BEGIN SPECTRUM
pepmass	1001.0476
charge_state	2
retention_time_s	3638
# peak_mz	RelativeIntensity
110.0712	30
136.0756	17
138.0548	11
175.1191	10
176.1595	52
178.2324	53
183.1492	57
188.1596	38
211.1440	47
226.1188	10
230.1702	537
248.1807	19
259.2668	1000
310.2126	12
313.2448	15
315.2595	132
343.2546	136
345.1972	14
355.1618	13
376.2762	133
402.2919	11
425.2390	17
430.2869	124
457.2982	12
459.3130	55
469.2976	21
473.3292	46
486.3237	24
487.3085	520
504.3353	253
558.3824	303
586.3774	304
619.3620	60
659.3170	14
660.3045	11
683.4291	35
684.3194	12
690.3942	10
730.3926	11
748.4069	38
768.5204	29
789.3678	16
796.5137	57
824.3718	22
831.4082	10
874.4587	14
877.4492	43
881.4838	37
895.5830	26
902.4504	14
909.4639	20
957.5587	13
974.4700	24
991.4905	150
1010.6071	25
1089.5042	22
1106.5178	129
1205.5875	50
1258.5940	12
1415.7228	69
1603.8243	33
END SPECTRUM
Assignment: [TMT6plex]-ISGVPIVN[Deamidated]NEEDQK[TMT6plex]
P(correct): 99%
Modifications: a TMT 6/10/11-plex tag on the N-terminus, deamidation on N8 and a TMT 6/10/11-plex tag on K14; Monoisotopic mass: 2000.0832 Da; Precursor error: -1.3 ppm; Intensity explained: 68%; Protein: Inosine-5'-monophosphate dehydrogenase (guaB, P21879); Taxon: Bacillus subtilis; Observed mass: 2000.081 Da
Explained peaks: 183.1492 = internal PI-CO, 211.1440 = internal PI, 230.1702 = tag ion, 310.2126 = internal VPI, 315.2595 = a1, 343.2546 = b1, 376.2762 = y1, 402.2919 = a2, 425.2390 = internal PIVN[Deamidated], 430.2869 = b2, 459.3130 = a3, 469.2976 = b3-H2O, 486.3237 = y2-H2O, 487.3085 = b3, 504.3353 = y2, 558.3824 = a4, 586.3774 = b4, 619.3620 = y3, 683.4291 = b5, 730.3926 = y4-H2O, 748.4069 = y4, 768.5204 = a6, 796.5137 = b6, 877.4492 = y5, 895.5830 = b7, 974.4700 = y6-NH3, 991.4905 = y6, 1010.6071 = b8, 1106.5178 = y7, 1205.5875 = y8, 1415.7228 = y10

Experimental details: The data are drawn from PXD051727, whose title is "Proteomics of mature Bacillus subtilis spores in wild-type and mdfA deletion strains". Sampled organism(s): Bacillus subtilis PY79. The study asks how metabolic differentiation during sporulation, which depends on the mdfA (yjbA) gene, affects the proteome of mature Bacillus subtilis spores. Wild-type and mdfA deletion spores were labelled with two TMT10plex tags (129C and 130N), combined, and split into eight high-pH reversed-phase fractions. Recorded for this sample: strain: PY79; material: mature spores; extract: high pH reversed-phase peptide fraction; fraction: 2. Enzymatic digestion was performed using trypsin. Source instrument: Orbitrap Fusion.